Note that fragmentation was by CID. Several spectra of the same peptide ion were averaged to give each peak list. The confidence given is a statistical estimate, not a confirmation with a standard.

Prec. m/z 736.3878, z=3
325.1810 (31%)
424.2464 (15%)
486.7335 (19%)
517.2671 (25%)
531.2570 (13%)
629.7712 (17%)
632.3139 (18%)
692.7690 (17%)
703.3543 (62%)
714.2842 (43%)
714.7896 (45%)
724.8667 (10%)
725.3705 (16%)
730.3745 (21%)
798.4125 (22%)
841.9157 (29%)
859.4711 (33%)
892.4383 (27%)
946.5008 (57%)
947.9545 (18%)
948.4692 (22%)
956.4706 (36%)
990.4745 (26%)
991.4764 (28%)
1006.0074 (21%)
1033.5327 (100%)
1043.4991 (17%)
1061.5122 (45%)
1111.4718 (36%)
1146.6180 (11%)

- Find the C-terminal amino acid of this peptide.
  Lysine [K].

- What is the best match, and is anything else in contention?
  1. VPVQTSFSGSAISSSC[Carbamidomethyl]VRPLK (confident, 99%)

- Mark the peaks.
  PVQ internal (325.1810), b4 (424.2464), y9++ (517.2671), y20+++ (703.3543), y14++ (724.8667), y14++ 13C (725.3705), prec-H2O+++ (730.3745), y15++ (798.4125), y16++ (841.9157), y7 (859.4711), y17++ (892.4383), y8 (946.5008), y18-NH3++ (947.9545), y18-NH3++ 13C (948.4692), y18++ (956.4706), b10 (990.4745), b10 13C (991.4764), y19++ (1006.0074), y9 (1033.5327), b11-H2O (1043.4991), b11 (1061.5122), y10 (1146.6180)